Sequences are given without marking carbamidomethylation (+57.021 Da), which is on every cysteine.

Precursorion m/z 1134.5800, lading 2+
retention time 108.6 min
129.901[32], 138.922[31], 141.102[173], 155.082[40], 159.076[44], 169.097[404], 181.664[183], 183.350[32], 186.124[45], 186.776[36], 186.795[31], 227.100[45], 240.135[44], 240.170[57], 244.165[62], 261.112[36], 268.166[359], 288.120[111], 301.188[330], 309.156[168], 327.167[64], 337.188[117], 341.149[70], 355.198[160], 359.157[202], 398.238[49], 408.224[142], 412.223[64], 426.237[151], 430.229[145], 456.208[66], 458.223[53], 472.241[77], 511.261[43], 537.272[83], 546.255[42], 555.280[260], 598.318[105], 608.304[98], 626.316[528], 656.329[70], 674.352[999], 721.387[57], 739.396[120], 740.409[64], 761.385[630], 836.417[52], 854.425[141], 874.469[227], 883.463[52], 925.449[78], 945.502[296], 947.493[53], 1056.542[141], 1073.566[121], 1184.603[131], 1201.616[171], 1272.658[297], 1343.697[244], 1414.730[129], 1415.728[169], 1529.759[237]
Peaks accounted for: 244.165 y2 | 301.188 y3 | 430.229 y4 | 674.352 y6 | 761.385 y7 | 874.469 y8 | 945.502 y9 | 1073.566 y10 | 1201.616 y11 | 1272.658 y12 | 1343.697 y13 | 1414.730 y14 | 1529.759 y15 | 169.097 b2 | 268.166 b3 | 355.198 b4 | 426.237 b5 | 555.280 b6 | 626.316 b7 | 739.396 b8 | 854.425 b9 | 412.223 y4-H2O | 1056.542 y10-NH3 | 1184.603 y11-NH3 | 337.188 b4-H2O | 408.224 b5-H2O | 537.272 b6-H2O | 608.304 b7-H2O | 721.387 b8-H2O | 836.417 b9-H2O | 141.102 a2 | 240.170 a3 | 398.238 a5 | 598.318 a7 | 155.082 int(GP) | 159.076 int(SA) | 288.120 int(SAE) | 359.157 int(SAEA) | 1415.728 y14 13C
Proposed peptide: PAVSAEAIDAAAQQALSPFEGPK - 99%
Elemental formula: C100H158N26O34
Mass error: +0.9 ppm
Share of listed intensity explained: 85%
Backbone bonds with an ion: 19 of 22
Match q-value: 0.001
Protein match: Probable succinate dehydrogenase [iron-sulfur subunit] (Succinic dehydrogenase) (Rv0248c, O53670)
Protein positions: 454-476
Organism: Mycobacterium tuberculosis
Order not shown by the fragments: P1-A2, P18-F19, P22-K23

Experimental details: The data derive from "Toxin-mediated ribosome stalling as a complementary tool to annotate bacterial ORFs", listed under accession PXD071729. organism=Mycobacterium tuberculosis H37Rv. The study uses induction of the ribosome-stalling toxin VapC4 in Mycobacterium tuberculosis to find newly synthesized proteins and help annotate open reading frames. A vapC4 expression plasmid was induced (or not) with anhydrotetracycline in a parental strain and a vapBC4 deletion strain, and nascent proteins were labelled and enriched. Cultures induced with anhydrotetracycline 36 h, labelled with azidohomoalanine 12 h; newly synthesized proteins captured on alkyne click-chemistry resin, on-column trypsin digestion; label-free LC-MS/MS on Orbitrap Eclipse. Digestion of the proteins employed trypsin. Acquired on Orbitrap Eclipse.